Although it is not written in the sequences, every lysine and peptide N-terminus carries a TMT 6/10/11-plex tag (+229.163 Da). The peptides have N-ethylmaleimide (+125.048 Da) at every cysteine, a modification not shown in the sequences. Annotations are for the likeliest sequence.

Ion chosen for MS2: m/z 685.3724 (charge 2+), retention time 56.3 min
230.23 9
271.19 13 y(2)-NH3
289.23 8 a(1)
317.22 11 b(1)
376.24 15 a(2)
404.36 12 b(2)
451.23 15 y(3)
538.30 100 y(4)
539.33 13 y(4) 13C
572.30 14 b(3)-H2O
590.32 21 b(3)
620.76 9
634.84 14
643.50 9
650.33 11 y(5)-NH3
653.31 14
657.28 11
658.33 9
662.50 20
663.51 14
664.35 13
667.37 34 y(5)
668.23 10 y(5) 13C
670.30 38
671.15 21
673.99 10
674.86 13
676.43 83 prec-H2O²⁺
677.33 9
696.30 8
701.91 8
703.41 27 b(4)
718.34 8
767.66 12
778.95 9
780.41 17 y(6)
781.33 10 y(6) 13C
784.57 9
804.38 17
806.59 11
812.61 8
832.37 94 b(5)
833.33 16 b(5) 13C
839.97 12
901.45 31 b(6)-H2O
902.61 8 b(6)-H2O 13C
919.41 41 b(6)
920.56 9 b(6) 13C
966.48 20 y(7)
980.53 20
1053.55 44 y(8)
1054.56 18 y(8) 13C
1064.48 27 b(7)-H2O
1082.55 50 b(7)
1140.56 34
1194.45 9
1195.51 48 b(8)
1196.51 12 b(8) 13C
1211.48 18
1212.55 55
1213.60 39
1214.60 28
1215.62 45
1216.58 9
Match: SSWLESYLR
Probability correct: 0.99
Modifications: only the fixed ones
Chemical formula: C60[13C]4H97N14[15N]O18
Error: +4.5 ppm
Bonds covered: 8 of 8
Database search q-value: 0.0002
Protein match: Prostacyclin synthase (Ptgis, O35074)
Species: Mus musculus
Stretches of unproven order: none

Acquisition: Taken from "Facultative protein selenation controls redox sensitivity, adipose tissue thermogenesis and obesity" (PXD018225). The specimen is from Mus musculus. Digestion enzyme: trypsin. Mass spectrometer: LTQ Orbitrap Velos. Fragmentation method: CID. MS2 resolution: low (0.5 m/z tolerance).